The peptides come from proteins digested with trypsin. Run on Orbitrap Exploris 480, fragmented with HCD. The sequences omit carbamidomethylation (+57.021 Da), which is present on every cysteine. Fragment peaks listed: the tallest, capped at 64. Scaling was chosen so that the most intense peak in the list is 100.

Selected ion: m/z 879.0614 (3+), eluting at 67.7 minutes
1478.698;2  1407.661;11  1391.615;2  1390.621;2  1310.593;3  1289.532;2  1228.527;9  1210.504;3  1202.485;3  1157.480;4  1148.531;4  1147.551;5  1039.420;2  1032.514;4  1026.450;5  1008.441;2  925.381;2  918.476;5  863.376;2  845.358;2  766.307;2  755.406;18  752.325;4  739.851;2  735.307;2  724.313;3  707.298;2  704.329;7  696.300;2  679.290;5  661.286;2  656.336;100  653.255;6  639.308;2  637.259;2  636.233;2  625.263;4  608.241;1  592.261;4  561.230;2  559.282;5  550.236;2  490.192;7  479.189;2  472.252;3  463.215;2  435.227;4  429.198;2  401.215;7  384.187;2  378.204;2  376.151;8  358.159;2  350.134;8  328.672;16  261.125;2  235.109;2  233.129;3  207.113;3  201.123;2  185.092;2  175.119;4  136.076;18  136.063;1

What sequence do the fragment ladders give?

The precursor at m/z 879.0614 with charge 3+ has a neutral mass of 2634.162 Da.

Reading from the C-terminal end, the y series starts at water plus a proton (19.018):
y1 175.119: +156.101 = R
y3 401.215: +226.096 = a gap (could be E + P, in either order)
y4 472.252: +71.037 = A
y5 559.282: +87.030 = S
y6 656.336: +97.054 = P
y7 755.406: +99.070 = V
y8 918.476: +163.070 = Y
y9 1032.514: +114.038 = N
y10 1147.551: +115.037 = D
y12 1407.661: +260.110 = a gap (could be L/I + M(+15.99), or P + Y, in either order)
y13 1478.698: +71.037 = A
Last y ion to whole peptide (MH+): 1156.47 = residues not identified by this step

b series (read from the N-terminus; start 1.007, a proton):
b2 235.109: +234.102 = a gap (could be A + Y, or F + S, or H + P, in either order)
b3 350.134: +115.025 = D
b4 463.215: +113.081 = L/I
b5 592.261: +129.046 = E
b6 679.290: +87.029 = S
b8 863.376: +184.086 = a gap (could be P + S, in either order)
b9 1026.450: +163.074 = Y
b10 1157.480: +131.030 = M
b11 1228.527: +71.047 = A

From these steps alone: (234.102 Da)DLES(184.086 Da)YMA(260.110 Da)DNYVPSA(226.096 Da)R. L is written for L/I.

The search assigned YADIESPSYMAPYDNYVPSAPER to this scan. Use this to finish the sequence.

234.102: YA, 234.100 by calculation
184.086: PS, 184.085 by calculation
260.110: PY, 260.116 by calculation
226.096: PE, 226.095 by calculation
Peptide mass: 2634.158 Da (calculated).

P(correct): 0.99
Annotation: 136.076 [imm(Y)], 175.119 [y1], 185.092 [internal SP], 207.113 [a2], 233.129 [internal PY-CO], 235.109 [b2], 261.125 [internal PY], 328.672 [y6^2], 350.134 [b3], 358.159 [internal DIE], 376.151 [internal PYD], 378.204 [y7^2], 384.187 [y3-NH3], 401.215 [y3], 429.198 [internal ADIE], 435.227 [a4], 463.215 [b4], 472.252 [y4], 490.192 [internal PYDN], 550.236 [internal PSYMA], 559.282 [y5], 592.261 [b5], 639.308 [y6-NH3], 653.255 [internal PYDNY], 656.336 [y6], 661.286 [b6-H2O], 679.290 [b6], 704.329 [y12^2], 739.851 [y13^2], 752.325 [internal PYDNYV], 755.406 [y7], 845.358 [b8-H2O], 863.376 [b8], 918.476 [y8], 1008.441 [b9-H2O], 1026.450 [b9], 1032.514 [y9], 1147.551 [y10], 1157.480 [b10], 1210.504 [b11-H2O], 1228.527 [b11], 1310.593 [y11], 1390.621 [y12-NH3], 1391.615 [y12-NH3 13C], 1407.661 [y12], 1478.698 [y13]